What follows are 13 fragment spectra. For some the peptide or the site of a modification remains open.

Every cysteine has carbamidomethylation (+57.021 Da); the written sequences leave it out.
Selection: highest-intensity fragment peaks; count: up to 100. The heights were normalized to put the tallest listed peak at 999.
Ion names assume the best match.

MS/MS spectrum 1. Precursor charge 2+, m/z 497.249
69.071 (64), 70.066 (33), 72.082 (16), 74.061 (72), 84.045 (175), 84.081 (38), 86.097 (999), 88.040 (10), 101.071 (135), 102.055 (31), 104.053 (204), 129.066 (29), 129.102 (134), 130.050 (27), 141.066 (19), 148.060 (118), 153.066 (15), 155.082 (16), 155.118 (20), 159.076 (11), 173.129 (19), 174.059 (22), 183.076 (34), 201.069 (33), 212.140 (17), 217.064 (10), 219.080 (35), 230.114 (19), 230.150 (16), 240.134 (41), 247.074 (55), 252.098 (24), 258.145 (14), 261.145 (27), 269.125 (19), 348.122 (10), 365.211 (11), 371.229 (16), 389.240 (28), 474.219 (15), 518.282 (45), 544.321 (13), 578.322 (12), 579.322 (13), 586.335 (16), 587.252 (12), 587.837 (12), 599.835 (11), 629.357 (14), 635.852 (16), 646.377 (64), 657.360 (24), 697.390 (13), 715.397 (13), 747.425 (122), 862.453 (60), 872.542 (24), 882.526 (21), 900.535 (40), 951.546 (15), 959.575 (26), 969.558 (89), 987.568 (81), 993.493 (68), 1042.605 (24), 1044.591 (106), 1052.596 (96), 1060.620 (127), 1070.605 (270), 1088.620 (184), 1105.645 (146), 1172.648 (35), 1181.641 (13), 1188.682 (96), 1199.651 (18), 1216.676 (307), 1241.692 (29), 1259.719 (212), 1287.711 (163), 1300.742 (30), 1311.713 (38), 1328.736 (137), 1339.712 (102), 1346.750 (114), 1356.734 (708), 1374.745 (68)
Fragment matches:
148.060,y1
261.145,y2
389.240,y3
518.282,y4
646.377,y5
747.425,y6
862.453,y7
247.074,b2
348.122,b3
130.050,y1-18
371.229,y3-18
365.211,y6-18^2
587.252,b5-18
219.080,a2
993.493,parent
474.219,int DTKE
74.061,imm(T)
84.045,imm(E-18)
84.081,imm(K-17)
86.097,imm(L/I)
88.040,imm(D)
102.055,imm(E)
104.053,imm(M)
Top hit: MDTKEKLE, probability 99%
Modified residues: none

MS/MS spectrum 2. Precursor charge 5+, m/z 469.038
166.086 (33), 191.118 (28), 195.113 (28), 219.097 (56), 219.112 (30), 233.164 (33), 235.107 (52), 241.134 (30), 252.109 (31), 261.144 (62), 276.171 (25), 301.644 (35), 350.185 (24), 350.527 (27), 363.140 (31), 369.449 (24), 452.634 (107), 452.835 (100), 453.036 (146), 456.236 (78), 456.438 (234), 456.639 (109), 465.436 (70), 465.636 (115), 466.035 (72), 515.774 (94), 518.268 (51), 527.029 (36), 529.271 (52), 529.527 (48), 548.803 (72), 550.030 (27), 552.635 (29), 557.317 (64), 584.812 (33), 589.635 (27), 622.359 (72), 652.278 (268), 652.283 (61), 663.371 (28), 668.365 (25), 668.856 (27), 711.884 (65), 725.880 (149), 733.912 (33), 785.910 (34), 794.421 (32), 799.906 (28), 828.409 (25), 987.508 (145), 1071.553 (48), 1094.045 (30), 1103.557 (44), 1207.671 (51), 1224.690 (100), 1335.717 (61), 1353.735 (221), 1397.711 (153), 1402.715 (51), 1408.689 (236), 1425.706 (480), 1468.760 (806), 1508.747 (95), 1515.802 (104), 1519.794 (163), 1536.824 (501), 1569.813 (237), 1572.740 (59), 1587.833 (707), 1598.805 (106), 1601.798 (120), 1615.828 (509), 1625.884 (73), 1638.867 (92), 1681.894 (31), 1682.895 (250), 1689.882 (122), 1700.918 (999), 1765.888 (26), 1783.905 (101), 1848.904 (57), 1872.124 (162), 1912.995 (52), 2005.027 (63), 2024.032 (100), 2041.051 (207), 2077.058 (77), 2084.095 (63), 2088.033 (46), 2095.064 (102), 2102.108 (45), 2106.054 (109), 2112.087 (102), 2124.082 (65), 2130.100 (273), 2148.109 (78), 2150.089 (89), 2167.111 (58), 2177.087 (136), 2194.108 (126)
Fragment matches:
219.097,y2
622.359,y5
1689.882,y13
252.109,b2
652.278,b5
1425.706,b11
1572.740,b12
2194.108,b17
1625.884,y13-64
1094.045,y17-17^2
363.140,b3-18
1408.689,b11-17
1508.747,b12-64
1783.905,b14-64
2106.054,b16-17
2130.100,b17-64
2177.087,b17-17
1397.711,a11
456.236,parent-64^5
465.436,parent-18^5
465.636,parent-17^5
Top hit: HNERDRRIYANM(ox)FKKFAE, probability 90%
Modified residues: oxidation on M12

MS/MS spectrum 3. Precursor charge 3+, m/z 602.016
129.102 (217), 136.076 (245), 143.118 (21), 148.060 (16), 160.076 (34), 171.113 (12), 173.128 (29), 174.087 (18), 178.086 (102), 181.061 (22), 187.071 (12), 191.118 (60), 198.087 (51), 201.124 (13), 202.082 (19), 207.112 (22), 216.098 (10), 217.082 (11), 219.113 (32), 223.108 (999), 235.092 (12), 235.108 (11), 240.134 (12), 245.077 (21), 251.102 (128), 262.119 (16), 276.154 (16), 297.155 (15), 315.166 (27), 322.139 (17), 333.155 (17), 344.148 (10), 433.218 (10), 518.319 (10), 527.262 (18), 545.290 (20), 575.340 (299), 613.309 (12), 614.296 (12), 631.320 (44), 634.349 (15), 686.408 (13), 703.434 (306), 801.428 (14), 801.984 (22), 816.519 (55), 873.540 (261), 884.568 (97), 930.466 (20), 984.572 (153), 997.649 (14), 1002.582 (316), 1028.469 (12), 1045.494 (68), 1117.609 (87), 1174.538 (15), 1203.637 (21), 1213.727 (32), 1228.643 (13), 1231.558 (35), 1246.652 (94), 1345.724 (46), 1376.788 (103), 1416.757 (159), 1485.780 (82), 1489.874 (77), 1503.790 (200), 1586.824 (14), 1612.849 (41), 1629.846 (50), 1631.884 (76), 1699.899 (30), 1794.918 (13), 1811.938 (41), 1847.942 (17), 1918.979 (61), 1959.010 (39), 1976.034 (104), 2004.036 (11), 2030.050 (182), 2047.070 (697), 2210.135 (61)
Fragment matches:
148.060,y1
276.154,y2
884.568,y7
997.649,y8
1213.727,y10
1376.788,y11
1489.874,y12
801.984,y13^2
202.082,b2
315.166,b3
297.155,b3-18
174.087,a2
136.076,imm(Y)
Top hit: NSLLYSEIPKKVRKE, probability 90%
Modified residues: none

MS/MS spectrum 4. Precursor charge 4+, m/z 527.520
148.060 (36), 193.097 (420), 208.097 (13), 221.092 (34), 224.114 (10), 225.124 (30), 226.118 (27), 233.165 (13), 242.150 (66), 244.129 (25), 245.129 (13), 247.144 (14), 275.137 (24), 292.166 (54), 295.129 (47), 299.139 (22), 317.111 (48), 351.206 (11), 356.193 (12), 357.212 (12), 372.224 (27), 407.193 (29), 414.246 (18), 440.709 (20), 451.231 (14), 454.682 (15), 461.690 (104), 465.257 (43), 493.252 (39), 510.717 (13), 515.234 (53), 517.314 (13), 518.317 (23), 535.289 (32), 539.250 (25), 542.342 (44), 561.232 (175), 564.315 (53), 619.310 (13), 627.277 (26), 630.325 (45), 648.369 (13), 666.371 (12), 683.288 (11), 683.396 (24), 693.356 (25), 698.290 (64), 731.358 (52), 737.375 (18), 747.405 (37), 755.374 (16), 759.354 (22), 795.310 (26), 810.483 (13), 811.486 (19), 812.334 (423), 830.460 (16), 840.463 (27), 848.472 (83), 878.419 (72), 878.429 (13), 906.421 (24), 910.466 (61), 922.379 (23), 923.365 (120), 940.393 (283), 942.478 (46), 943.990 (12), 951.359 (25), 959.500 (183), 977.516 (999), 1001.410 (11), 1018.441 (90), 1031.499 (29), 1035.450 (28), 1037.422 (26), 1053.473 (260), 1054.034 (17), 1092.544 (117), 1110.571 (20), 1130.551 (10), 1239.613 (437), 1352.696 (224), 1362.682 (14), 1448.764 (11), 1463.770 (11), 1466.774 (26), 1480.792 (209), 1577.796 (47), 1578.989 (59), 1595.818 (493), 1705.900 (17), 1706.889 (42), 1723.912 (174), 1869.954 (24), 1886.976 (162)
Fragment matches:
148.060,y1
295.129,y2
451.231,y3
226.118,y3^2
564.315,y4
693.356,y5
977.516,y7
1092.544,y8
1239.613,y9
1352.696,y10
1480.792,y11
1595.818,y12
1723.912,y13
1886.976,y14
943.990,y14^2
221.092,b2
627.277,b5
755.374,b6
1130.551,b9
959.500,y7-18
1463.770,y11-17
1577.796,y12-18
1705.900,y13-18
1706.889,y13-17
1869.954,y14-17
193.097,a2
1054.034,parent^2
244.129,int KD
292.166,int YK
357.212,int DKL
372.224,int KDK
407.193,int YKD
535.289,int YKDK
Top hit: GYYKDKLFDQRELRFE, probability 99%
Modified residues: none

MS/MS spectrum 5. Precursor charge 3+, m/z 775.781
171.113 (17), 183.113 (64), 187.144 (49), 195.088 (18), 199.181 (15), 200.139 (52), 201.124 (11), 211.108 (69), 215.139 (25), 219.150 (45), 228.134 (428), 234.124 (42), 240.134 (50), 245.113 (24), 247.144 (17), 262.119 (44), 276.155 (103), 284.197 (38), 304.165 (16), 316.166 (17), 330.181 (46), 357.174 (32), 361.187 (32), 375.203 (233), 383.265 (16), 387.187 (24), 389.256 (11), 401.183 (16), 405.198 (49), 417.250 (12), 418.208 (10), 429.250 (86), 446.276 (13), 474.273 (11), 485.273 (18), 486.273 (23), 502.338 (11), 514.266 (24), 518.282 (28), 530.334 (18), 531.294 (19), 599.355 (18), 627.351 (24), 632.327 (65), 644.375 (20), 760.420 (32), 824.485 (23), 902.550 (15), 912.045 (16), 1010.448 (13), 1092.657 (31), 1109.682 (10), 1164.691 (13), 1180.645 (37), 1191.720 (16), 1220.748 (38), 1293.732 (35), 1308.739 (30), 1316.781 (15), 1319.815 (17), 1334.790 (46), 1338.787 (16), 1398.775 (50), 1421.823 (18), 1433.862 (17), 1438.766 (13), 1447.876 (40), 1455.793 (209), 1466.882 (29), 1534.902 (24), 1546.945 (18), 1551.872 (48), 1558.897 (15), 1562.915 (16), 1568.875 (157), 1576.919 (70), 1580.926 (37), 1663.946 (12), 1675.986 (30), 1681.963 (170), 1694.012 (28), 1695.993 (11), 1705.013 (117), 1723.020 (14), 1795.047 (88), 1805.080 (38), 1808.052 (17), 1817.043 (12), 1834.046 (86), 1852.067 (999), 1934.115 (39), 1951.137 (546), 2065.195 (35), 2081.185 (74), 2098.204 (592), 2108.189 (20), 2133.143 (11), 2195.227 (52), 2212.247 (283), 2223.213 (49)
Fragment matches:
276.155,y2
405.198,y3
518.282,y4
632.327,y5
760.420,y6
1398.775,y12
1455.793,y13
1568.875,y14
1681.963,y15
1795.047,y16
1852.067,y17
1951.137,y18
2098.204,y19
2212.247,y20
228.134,b2
375.203,b3
474.273,b4
531.294,b5
644.375,b6
1694.012,b16
1808.052,b17
387.187,y3-18
1438.766,y13-17
1663.946,y15-18
1834.046,y17-18
1934.115,y18-17
2081.185,y19-17
2195.227,y20-17
211.108,b2-17
514.266,b5-17
627.351,b6-17
200.139,a2
446.276,a4
171.113,int GL
187.144,int TL-28
215.139,int TL
219.150,int FV-28
234.124,int NF-28
247.144,int FV
262.119,int NF
284.197,int GLL
304.165,int FVG
357.174,int NIE
361.187,int NFV
383.265,int VGLL
417.250,int FVGL
418.208,int NFVG
485.273,int KNIE
Top hit: INFVGLLIGPRGNTLKNIEKE, probability 99%
Modified residues: none

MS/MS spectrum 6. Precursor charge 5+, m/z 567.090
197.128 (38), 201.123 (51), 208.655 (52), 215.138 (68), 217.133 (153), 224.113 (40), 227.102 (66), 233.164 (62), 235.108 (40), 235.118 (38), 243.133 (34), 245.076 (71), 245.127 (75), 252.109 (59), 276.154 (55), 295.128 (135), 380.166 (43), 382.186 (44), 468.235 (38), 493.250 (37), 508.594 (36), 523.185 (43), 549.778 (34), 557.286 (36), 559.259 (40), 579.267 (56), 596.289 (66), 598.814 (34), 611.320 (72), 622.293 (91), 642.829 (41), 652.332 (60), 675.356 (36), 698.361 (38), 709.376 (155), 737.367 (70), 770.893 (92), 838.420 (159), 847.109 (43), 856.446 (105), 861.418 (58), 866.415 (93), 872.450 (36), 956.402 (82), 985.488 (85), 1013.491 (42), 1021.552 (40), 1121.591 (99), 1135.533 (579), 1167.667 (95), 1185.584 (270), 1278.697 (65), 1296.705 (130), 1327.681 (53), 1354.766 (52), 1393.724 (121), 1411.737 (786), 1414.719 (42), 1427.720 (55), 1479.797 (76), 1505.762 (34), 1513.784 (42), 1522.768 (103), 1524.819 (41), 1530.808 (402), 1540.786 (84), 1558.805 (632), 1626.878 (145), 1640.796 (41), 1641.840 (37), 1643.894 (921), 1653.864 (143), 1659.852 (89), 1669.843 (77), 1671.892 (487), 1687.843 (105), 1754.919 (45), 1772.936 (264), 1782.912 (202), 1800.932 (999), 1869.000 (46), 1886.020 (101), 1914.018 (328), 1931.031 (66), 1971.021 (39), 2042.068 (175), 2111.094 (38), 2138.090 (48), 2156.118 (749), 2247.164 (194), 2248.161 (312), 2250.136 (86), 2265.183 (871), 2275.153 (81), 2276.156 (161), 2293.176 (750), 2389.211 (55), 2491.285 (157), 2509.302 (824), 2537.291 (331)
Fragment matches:
295.128,y2
1167.667,b10
1296.705,b11
1411.737,b12
1558.805,b13
1671.892,b14
1800.932,b15
1914.018,b16
2042.068,b17
2156.118,b18
2293.176,b19
2537.291,b21
1013.491,y8-18
227.102,b2-17
1278.697,b11-18
1393.724,b12-18
1540.786,b13-18
770.893,b13-18^2
1653.864,b14-18
1782.912,b15-18
2138.090,b18-18
2275.153,b19-18
2276.156,b19-17
1530.808,a13
1643.894,a14
1772.936,a15
1886.020,a16
2265.183,a19
2509.302,a21
215.138,int LE-28
217.133,int PF-28
224.113,int NH-28
235.118,int HP
243.133,int LE
245.076,int ED
245.127,int PF
252.109,int NH
380.166,int QNH
382.186,int HPF
493.250,int IQNH
Top hit: KDRQNRLGAKEDFLEIQNHPFFE, probability 99%
Modified residues: none

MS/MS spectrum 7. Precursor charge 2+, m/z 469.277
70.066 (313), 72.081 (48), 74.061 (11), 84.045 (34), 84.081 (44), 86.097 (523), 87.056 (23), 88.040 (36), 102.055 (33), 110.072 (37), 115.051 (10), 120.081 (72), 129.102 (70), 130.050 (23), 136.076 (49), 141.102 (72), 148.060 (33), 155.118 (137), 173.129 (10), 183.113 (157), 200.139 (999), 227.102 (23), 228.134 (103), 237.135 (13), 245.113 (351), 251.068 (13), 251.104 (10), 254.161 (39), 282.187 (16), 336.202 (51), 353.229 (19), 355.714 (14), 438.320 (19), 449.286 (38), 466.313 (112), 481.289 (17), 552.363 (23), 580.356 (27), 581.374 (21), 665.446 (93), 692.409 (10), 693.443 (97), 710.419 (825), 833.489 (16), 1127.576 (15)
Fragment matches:
148.060,y1
245.113,y2
710.419,y6
355.714,y6^2
228.134,b2
481.289,b4
580.356,b5
693.443,b6
130.050,y1-18
227.102,y2-18
692.409,y6-18
87.056,a1
200.139,a2
552.363,a5
665.446,a6
254.161,int PR
353.229,int PRV
466.313,int IPRV
70.066,imm(P)
72.081,imm(V)
84.045,imm(E-18)
86.097,imm(L/I)
102.055,imm(E)
Top hit: NIPRVLPE, probability 99%
Modified residues: none

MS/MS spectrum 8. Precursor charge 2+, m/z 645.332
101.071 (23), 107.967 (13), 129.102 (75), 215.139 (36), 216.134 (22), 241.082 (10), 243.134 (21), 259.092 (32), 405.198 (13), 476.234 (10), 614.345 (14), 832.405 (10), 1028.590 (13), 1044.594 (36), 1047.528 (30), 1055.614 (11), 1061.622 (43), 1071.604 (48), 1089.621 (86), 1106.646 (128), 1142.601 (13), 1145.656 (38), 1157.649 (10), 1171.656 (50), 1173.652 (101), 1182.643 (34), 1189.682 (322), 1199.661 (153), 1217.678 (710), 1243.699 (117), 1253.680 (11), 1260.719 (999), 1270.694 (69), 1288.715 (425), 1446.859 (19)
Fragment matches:
405.198,y3
476.234,y4
832.405,y7
1047.528,y9
243.134,b2
1142.601,b10
259.092,y2-18
215.139,a2
Top hit: LESKLNEAKEE, probability 90%
Modified residues: none

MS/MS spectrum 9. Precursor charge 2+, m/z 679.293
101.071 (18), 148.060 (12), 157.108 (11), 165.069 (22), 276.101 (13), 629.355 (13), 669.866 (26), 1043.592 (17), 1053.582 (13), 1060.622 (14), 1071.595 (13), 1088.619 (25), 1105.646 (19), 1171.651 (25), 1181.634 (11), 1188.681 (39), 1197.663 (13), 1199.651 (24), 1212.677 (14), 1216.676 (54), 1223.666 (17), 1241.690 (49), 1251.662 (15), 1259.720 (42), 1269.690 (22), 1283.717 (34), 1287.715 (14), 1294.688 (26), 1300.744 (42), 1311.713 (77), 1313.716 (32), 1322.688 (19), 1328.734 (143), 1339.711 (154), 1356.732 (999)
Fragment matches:
148.060,y1
276.101,b2
101.071,imm(Q)
Top hit: M(ox)QSSESKDTSLE, probability 60%; or something unlisted, probability 40%

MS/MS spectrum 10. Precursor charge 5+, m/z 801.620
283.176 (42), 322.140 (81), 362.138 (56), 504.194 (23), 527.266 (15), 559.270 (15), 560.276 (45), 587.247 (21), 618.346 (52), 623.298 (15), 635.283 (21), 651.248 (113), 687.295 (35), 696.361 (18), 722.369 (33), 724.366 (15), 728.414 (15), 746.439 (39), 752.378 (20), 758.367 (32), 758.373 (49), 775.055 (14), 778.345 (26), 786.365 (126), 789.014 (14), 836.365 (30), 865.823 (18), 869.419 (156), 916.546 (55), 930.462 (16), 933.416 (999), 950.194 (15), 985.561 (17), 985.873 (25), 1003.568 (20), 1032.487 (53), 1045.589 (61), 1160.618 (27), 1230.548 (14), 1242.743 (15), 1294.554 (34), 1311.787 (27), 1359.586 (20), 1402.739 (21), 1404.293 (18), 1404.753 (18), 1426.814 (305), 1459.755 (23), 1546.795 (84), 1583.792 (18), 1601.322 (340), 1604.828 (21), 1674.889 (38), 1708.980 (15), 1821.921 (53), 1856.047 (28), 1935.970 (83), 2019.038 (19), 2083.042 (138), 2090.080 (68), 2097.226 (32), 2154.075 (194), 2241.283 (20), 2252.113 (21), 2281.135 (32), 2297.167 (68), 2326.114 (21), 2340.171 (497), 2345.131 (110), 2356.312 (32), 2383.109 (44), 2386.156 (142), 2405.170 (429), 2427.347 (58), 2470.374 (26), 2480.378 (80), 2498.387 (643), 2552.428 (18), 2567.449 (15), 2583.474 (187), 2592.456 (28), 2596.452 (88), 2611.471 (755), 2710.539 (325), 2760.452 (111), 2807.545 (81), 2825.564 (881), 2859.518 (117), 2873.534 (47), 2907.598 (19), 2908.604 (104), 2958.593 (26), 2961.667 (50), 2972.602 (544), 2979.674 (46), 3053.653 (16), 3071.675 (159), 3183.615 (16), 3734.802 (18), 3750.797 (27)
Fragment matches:
651.248,y5
836.365,y7
933.416,y8
1032.487,y9
1294.554,y11
1311.787,b11
1426.814,b12
1708.980,b15
1856.047,b16
2097.226,b18
2241.283,b20
2356.312,b21
2427.347,b22
2498.387,b23
2611.471,b24
2710.539,b25
2825.564,b26
2972.602,b27
3071.675,b28
587.247,y5-64
869.419,y8-64
1230.548,y11-64
2480.378,b23-18
2807.545,b26-18
1404.293,b26-18^2
2908.604,b27-64
3053.653,b28-18
2583.474,a24
283.176,int GPK
362.138,int VDM(ox)
504.194,int PM(ox)CV
527.266,int PGKPM(ox)
687.295,int PGKPM(ox)C
Top hit: KIDRRSGKKLEDGPKFLKSGDAAIVDM(ox)VPGKPM(ox)CVE, probability 90%
Modified residues: oxidation on M27 and oxidation on M33

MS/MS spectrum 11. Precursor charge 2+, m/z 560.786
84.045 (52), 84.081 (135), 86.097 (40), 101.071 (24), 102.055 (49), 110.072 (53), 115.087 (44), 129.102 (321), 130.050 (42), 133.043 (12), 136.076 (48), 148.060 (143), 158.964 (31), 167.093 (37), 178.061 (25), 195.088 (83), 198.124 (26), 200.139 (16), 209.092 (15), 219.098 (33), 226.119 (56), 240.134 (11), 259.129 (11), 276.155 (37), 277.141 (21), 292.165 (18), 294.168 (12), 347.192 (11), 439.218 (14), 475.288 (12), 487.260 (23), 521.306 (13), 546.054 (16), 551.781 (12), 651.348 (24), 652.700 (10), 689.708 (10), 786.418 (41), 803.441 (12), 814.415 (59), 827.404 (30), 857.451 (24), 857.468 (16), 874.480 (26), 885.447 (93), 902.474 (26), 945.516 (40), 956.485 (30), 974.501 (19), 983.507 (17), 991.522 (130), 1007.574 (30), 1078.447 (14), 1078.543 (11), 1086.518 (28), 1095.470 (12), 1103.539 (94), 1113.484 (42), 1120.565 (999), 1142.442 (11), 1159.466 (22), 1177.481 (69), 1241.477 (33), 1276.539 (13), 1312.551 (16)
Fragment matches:
148.060,y1
219.098,y2
827.404,y7
983.507,y8
294.168,b2
521.306,b4
902.474,b7
487.260,b8^2
130.050,y1-18
276.155,b2-18
277.141,b2-17
347.192,b3-18
651.348,b5-17
814.415,b6-17
885.447,b7-17
956.485,b8-17
874.480,a7
551.781,parent-18^2
1120.565,parent
84.045,imm(E-18)
102.055,imm(E)
110.072,imm(H)
136.076,imm(Y)
Top hit: HRARFYAAE, probability 99%
Modified residues: none

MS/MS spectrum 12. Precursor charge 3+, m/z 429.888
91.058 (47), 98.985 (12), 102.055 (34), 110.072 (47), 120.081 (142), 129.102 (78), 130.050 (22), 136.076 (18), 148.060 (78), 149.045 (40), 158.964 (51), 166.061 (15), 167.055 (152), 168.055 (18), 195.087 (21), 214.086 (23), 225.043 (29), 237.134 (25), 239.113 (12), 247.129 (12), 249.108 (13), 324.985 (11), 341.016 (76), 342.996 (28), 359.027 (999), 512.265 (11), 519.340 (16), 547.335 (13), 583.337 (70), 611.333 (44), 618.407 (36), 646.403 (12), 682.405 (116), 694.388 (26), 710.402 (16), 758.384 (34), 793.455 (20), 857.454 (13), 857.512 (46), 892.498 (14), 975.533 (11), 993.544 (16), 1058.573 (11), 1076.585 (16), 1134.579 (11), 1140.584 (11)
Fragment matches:
148.060,y1
249.108,y2
892.498,y7
993.544,y8
130.050,y1-18
975.533,y8-18
1076.585,y9-64
710.402,b6-64
102.055,imm(E)
110.072,imm(H)
120.081,imm(F)
Top hit: FM(ox)THKLKHTE, probability 90%
Modified residues: oxidation on M2

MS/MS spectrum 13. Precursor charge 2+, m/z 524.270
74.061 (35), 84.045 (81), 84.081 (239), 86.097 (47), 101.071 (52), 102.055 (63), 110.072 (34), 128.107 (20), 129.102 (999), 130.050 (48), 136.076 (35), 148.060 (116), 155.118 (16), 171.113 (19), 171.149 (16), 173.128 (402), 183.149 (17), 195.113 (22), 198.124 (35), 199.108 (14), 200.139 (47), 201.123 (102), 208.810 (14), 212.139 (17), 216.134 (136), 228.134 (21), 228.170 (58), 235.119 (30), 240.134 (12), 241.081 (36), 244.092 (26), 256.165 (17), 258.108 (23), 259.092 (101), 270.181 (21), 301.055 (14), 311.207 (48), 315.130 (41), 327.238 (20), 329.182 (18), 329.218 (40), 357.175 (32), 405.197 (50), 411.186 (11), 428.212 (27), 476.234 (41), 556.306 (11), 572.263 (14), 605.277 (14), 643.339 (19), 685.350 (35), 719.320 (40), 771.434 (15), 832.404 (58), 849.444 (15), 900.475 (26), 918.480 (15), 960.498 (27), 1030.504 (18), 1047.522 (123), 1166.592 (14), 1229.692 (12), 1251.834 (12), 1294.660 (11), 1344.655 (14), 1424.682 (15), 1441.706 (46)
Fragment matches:
148.060,y1
405.197,y3
476.234,y4
605.277,y5
719.320,y6
832.404,y7
960.498,y8
216.134,b2
329.218,b3
643.339,b6
771.434,b7
900.475,b8
130.050,y1-18
259.092,y2-18
198.124,b2-18
199.108,b2-17
311.207,b3-18
315.130,int NEA
329.182,int EAK
357.175,int LNE
428.212,int LNEA
84.045,imm(E-18)
84.081,imm(K-17)
86.097,imm(L/I)
102.055,imm(E)
Top hit: SKLNEAKEE, probability 99%
Modified residues: none

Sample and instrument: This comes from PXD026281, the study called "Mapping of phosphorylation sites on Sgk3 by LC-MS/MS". The analysed material came from Homo sapiens. The study maps phosphorylation sites on recombinant human Sgk3 kinase purified from two expression hosts, insect Sf9 cells and human HEK 293T cells, to check stimulation loop, turn motif and hydrophobic motif phosphorylation. Each purified protein was digested with GluC and analysed by LC-MS/MS. The sample: strain: HEK 293T cells (expression host); material: purified recombinant Sgk3 protein; extract: GluC digest. Enzymatic digestion was performed using Glu-C. For these measurements the instrument was Q Exactive. Fragment peaks have been charge-reduced to 1+ wherever their charge could be determined.